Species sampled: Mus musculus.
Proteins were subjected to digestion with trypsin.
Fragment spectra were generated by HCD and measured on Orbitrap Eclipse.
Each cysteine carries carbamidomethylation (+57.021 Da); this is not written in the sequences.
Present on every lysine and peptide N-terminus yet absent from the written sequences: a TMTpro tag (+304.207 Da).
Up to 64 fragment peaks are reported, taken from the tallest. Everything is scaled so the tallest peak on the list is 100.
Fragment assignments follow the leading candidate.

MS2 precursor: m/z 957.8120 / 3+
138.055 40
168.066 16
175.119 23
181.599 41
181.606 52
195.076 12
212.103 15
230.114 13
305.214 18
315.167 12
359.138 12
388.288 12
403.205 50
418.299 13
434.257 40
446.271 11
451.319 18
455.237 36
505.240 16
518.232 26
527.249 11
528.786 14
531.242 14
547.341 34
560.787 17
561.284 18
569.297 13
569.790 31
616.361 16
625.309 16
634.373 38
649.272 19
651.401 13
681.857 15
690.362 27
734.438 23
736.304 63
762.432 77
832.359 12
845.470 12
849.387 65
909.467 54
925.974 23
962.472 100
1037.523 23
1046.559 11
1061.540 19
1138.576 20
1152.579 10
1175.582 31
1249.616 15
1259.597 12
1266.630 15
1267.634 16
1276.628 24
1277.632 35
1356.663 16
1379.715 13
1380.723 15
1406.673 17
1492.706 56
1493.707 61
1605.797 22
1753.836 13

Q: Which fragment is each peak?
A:
175.119 → y1 +R
403.205 → y3 +NN
518.232 → y4 +D
649.272 → y5 +M
736.304 → y6 +S
849.387 → y7 +L
962.472 → y8 +I
1061.540 → y9 +V
1175.582 → y10 +N
1276.628 → y11 +T
1492.706 → y13 +SE
1605.797 → y14 +I
434.257 → b1 +E
547.341 → b2 +L
634.373 → b3 +S
762.432 → b4 +Q
909.467 → b5 +M[Oxidation]
1037.523 → b6 +Q
1138.576 → b7 +T
1266.630 → b8 +Q
1379.715 → b9 +I
832.359 → y7-NH3
1259.597 → y11-NH3
616.361 → b3-H2O
845.470 → b5-CH4SO
1249.616 → b8-NH3
734.438 → a4
212.103 → QT-H2O internal
230.114 → QT internal
315.167 → TNV internal
305.214 → whole tag
1267.634 → b8+i
1277.632 → y11+i
1380.723 → b9+i
1493.707 → y13+i

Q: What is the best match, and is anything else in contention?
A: {"ELSQM[Oxidation]QTQISETNVILSMDNNR": "almost certain"}